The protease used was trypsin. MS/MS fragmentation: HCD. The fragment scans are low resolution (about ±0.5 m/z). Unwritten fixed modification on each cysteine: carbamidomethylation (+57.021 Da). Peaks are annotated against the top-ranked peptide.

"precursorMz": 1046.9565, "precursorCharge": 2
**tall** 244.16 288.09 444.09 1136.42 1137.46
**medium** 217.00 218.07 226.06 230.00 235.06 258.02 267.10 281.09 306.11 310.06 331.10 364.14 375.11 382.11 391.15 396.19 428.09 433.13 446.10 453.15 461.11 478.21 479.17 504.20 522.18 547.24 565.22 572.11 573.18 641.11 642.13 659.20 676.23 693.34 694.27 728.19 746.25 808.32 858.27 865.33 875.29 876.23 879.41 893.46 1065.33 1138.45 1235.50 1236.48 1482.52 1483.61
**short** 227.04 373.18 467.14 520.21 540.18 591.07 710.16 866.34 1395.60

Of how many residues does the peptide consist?
Residue count: 19.

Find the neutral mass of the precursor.
2091.898 Da, found by subtracting 1.00728 from the m/z and multiplying the difference by 2.

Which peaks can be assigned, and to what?
244.16 y2 +PK | 391.15 y3 +F | 478.21 y4 +S | 565.22 y5 +S | 693.34 y6 +Q | 808.32 y7 +D | 879.41 y8 +A | 520.21 y9++ +C | 1136.42 y10 +P | 1235.50 y11 +V | 1395.60 y12 +C | 1482.52 y13 +S | 306.11 b3 +ASF | 453.15 b4 +F | 540.18 b5 +S | 858.27 b8 +ASC | 226.06 y2-H2O | 373.18 y3-H2O | 461.11 y4-NH3 | 547.24 y5-H2O | 676.23 y6-NH3 | 288.09 b3-H2O | 522.18 b5-H2O | 694.27 y6 13C | 1137.46 y10 13C | 1236.48 y11 13C | 1483.61 y13 13C

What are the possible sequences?
ASFFSASCVPCADQSSFPK
Confidence: confident
Runners-up: -

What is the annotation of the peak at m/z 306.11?
Identity of m/z 306.11: b3 - the first 3 residues (ASF), charge 1+.